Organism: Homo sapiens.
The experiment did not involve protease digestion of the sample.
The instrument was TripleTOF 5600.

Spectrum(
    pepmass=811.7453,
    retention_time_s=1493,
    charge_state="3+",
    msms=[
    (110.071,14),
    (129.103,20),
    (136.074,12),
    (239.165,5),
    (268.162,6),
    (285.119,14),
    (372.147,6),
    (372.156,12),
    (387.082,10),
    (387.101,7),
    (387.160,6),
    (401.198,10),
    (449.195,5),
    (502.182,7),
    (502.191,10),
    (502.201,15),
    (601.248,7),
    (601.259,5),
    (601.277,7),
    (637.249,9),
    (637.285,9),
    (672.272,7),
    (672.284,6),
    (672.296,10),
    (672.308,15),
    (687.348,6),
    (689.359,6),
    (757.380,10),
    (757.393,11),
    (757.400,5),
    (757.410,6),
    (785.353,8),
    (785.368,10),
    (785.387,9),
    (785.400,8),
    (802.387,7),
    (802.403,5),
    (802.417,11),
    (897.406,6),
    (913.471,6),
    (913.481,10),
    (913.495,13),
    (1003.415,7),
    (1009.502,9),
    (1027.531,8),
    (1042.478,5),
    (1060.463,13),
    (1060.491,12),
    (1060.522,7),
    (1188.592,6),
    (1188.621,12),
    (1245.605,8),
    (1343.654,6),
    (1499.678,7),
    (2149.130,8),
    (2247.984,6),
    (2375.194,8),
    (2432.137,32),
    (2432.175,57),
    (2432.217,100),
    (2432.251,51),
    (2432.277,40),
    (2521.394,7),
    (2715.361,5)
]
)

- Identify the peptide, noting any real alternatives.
  DRDDVALKNFAKYFLHQSHE
Conf.: 0.99

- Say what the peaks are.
  110.071 is imm H; 136.074 is imm Y; 285.119 is y2; 372.147 is y3; 387.160 is b3; 502.191 is b4; 601.259 is b5; 637.285 is y5; 672.296 is b6; 687.348 is b12^2; 757.380 is a7; 785.387 is b7; 897.406 is y7; 913.471 is b8; 1009.502 is b9-H2O; 1027.531 is b9; 1042.478 is y8-H2O; 1060.491 is y8; 1188.592 is y9; 1245.605 is b11; 2149.130 is b18

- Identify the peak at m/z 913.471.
  The peak at m/z 913.471 comes from b8, that is, the first 8 residues (DRDDVALK), charge 1+.

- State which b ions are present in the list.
  b3, b4, b5, b6, b7, b8, b9, b11, b12 and b18.

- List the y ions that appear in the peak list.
  y2, y3, y5, y7, y8 and y9.

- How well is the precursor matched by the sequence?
  The error is +11.0 ppm, given a calculated m/z of 811.7364.